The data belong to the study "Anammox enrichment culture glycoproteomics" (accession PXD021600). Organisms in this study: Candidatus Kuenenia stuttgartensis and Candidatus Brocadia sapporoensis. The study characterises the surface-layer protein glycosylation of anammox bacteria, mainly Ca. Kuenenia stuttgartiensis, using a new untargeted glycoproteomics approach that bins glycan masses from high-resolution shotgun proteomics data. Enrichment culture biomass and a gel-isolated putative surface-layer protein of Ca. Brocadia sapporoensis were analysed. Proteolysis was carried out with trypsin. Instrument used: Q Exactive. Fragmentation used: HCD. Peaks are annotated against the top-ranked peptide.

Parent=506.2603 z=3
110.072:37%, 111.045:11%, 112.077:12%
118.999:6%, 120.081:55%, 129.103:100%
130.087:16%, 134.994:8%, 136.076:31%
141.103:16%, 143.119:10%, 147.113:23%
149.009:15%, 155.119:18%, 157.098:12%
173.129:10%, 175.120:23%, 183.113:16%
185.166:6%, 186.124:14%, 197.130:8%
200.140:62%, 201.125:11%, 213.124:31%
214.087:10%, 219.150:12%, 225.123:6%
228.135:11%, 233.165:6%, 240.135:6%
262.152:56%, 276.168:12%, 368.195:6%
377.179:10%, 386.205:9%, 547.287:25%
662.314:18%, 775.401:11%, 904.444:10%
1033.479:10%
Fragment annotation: 175.120 = y1, 200.140 = a2, 228.135 = b2, 262.152 = y2, 377.179 = y3, 386.205 = int. AGKE, 547.287 = y5, 662.314 = y6, 775.401 = y7, 904.444 = y8, 1033.479 = y9
Candidates, best first:
#1 NIAGKEELDGIDSR | 0.99
Modifications: none
Calculated mass: 1515.7529 Da
Matched intensity: 32%
From protein: Branched-chain alpha-keto acid dehydrogenase, E1 component, alpha subunit (pdhA, Q1Q668)
Protein's organism: Kuenenia stuttgartiensis
Observed mass: 1515.759 Da
Residues the ladder does not order: N1-I2, A3-K5, G10-I11